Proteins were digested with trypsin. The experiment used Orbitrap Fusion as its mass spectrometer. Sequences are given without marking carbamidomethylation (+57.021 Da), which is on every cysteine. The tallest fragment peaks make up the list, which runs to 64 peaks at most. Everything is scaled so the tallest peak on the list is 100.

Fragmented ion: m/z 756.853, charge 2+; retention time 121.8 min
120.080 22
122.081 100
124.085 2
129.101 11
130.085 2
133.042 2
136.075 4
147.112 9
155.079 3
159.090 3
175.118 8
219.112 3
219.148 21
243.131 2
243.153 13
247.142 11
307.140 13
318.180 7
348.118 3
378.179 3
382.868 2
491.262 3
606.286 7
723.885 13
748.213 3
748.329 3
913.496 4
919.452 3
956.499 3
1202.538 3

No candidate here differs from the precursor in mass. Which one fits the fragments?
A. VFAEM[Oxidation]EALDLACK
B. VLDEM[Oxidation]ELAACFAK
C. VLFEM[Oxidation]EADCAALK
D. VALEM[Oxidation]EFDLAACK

A = VFAEM[Oxidation]EALDLACK. b and y ions matched in the spectrum: 8 for A, 1 for B, 1 for C and 3 for D.

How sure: 99%
Annotation:
- y1, 147.112
- y2, 307.140
- y3, 378.179
- y4, 491.262
- y5, 606.286
- y8, 919.452
- b2, 247.142
- b3, 318.180
- y1-H2O, 129.101
- y1-NH3, 130.085
- a2, 219.148
- prec-NH3²⁺, 748.329
- int(AEM[Oxidation]), 348.118
- imm(F), 120.080
- imm(C(cam)), 133.042